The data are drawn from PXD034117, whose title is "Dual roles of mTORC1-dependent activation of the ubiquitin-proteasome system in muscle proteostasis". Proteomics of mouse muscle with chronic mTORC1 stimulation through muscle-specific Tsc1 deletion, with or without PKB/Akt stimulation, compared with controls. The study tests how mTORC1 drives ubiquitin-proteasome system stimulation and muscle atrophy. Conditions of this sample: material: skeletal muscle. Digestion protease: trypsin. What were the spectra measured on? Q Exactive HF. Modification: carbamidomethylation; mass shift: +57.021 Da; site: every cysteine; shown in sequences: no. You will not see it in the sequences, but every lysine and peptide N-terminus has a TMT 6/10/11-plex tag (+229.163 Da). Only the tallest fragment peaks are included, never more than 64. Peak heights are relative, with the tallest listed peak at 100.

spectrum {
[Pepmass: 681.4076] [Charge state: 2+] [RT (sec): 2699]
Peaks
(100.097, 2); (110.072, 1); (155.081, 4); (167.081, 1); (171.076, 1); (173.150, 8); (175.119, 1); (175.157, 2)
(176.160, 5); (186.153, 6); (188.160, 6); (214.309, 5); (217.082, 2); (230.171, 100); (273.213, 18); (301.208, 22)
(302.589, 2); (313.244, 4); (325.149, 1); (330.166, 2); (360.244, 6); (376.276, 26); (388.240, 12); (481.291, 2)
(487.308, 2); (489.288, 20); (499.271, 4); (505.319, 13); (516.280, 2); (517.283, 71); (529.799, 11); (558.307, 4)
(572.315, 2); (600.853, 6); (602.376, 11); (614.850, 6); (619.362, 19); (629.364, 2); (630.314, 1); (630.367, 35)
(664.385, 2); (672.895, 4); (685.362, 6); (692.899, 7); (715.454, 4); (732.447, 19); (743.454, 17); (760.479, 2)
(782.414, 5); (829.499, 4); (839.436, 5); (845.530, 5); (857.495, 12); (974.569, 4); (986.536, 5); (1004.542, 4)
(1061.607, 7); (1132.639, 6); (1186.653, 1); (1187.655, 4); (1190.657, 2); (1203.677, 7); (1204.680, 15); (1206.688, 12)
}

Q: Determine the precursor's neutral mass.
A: 1360.801 Da, i.e. (m/z − 1.00728) × 2.

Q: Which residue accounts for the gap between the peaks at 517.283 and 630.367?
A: That is a gap of 113.084, so it matches leucine or isoleucine (L/I) (residue mass 113.084).

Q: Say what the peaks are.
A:
376.276: y1 +K
505.319: y2 +E
619.362: y3 +N
732.447: y4 +L
845.530: y5 +I
974.569: y6 +E
1061.607: y7 +S
301.208: b1 +A
388.240: b2 +S
517.283: b3 +E
630.367: b4 +I
743.454: b5 +L
857.495: b6 +N
986.536: b7 +E
487.308: y2-H2O
499.271: b3-H2O
273.213: a1
360.244: a2
489.288: a3
602.376: a4
715.454: a5
829.499: a6
672.895: p-NH3^2
217.082: internal SE
330.166: internal SEI
230.171: tag ion

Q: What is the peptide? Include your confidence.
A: {"ASEILNEK": "99%"}

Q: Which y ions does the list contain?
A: y1, y2, y3, y4, y5, y6 and y7.

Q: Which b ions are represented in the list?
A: b1, b2, b3, b4, b5, b6 and b7.